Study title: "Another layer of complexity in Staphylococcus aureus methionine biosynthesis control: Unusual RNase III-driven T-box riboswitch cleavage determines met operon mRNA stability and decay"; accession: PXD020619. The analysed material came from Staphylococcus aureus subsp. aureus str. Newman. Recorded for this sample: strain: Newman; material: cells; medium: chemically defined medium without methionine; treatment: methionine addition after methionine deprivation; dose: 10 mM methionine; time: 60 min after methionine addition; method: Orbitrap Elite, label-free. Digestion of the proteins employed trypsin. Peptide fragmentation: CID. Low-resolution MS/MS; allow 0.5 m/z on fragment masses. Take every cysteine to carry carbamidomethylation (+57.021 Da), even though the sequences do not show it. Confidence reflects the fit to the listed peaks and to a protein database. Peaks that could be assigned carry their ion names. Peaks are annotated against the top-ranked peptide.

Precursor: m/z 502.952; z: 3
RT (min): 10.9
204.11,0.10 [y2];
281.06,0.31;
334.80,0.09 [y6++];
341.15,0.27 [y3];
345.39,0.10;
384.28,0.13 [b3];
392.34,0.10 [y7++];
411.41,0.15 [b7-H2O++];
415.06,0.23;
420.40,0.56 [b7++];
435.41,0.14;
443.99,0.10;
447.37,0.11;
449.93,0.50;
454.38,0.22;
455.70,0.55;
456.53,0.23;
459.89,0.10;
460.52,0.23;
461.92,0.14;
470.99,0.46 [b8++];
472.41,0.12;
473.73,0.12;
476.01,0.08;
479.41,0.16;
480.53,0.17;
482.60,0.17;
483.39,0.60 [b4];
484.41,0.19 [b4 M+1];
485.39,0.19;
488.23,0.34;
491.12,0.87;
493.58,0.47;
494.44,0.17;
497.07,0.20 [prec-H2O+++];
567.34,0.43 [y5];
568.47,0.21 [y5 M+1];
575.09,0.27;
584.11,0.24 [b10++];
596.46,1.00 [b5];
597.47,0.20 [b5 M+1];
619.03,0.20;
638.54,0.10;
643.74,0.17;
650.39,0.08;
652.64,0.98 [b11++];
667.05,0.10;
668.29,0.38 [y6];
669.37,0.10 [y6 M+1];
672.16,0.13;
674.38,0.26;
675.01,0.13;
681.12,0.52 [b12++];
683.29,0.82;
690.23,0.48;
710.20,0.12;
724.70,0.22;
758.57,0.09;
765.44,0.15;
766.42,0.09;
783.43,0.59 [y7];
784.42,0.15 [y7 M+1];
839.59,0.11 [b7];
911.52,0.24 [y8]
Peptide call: RVQVIKDTPEHGK (0.99)
Modifications: none
Matched intensity: 46%
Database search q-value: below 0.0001
Protein's organism: Staphylococcus aureus